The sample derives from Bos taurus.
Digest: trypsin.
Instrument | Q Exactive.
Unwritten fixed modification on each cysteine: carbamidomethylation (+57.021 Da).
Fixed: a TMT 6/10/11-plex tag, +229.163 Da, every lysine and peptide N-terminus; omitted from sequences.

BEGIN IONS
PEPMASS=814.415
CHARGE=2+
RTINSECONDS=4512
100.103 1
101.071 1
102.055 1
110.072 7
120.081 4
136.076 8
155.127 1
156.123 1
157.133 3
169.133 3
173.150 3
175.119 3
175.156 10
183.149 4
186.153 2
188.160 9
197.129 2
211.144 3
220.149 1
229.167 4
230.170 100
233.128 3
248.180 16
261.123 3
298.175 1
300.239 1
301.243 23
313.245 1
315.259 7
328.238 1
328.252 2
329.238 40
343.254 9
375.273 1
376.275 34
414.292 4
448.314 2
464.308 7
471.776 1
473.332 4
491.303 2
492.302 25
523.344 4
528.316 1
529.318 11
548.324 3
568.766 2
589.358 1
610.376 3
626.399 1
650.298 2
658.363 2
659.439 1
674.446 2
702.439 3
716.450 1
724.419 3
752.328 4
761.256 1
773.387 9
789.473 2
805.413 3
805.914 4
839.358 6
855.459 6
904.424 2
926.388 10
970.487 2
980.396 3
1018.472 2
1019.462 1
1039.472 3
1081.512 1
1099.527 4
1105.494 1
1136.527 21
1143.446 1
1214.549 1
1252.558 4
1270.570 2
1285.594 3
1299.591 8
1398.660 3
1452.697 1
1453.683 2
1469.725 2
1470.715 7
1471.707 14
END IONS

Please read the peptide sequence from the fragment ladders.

Precursor neutral mass is 1626.815 Da (m/z 814.415, charge state 2+).

y series, read from the C-terminus, starting from water plus a proton (19.018):
y1 376.275: +357.257 = K(+229.16)
y2 523.344: +147.069 = F
y3 610.376: +87.032 = S
y4 724.419: +114.043 = N
y5 855.459: +131.040 = M
y6 970.487: +115.028 = D
y7 1099.527: +129.040 = E
y8 1214.549: +115.022 = D
y9 1285.594: +71.045 = A
Gap between the last y ion and the whole peptide (MH+): 342.23 = L/I with the terminal +229.16

For the b series, read from the N-terminus and start from a proton (1.007):
b1 343.254: +342.247 = L/I with the terminal +229.16
b2 414.292: +71.038 = A
b3 529.318: +115.026 = D
b4 658.363: +129.045 = E
b5 773.387: +115.024 = D
b6 904.424: +131.037 = M
b7 1018.472: +114.048 = N
b8 1105.494: +87.022 = S
MH+ less water exceeds the last b ion by 504.32, corresponding to maybe F + K(+229.16); order not shown

Calculated mass 1626.833 Da; matched peptide LADEDMNSFK. Telling L from I takes more than these masses.

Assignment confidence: 90%
Peak identities: 376.275 y1 | 523.344 y2 | 610.376 y3 | 724.419 y4 | 855.459 y5 | 970.487 y6 | 1099.527 y7 | 1214.549 y8 | 1285.594 y9 | 343.254 b1 | 414.292 b2 | 529.318 b3 | 658.363 b4 | 773.387 b5 | 904.424 b6 | 1018.472 b7 | 1105.494 b8 | 1081.512 y7-H2O | 315.259 a1 | 805.413 precursor-H2O^2 | 805.914 precursor-NH3^2 | 102.055 E immonium | 120.081 F immonium | 230.170 tag ion